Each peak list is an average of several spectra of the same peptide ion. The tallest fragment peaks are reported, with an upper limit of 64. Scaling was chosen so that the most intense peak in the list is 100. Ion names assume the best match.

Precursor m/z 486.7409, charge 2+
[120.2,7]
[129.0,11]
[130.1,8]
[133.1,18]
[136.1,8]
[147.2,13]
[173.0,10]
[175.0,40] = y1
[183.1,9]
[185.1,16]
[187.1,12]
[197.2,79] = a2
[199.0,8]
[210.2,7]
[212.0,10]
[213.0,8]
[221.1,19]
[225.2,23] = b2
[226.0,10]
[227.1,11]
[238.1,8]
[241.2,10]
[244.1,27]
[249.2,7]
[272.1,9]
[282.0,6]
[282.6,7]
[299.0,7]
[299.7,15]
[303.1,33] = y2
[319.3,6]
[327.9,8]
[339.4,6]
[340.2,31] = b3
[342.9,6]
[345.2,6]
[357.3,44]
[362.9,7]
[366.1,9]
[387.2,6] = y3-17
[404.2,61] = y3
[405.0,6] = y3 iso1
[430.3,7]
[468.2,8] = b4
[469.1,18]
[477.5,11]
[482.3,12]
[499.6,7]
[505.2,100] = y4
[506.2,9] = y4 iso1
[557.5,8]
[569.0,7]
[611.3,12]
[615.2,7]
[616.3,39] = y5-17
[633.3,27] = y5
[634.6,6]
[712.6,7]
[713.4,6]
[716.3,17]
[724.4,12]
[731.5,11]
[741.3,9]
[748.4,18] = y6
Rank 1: Q(-17.03)LDQTTQR
Assignment confidence: firm
PTMs: cyclisation to pyroglutamate on Q1
Chemical formula: C39H65N13O16
Calculated mass: 971.4672 Da
Explained intensity: 48%
Protein's organism: Escherichia coli
Residues whose order the peaks leave open: Q1-L2

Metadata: Species sampled: Escherichia coli. Fragmentation | HCD. Expect fragment mass errors of up to 0.5 m/z.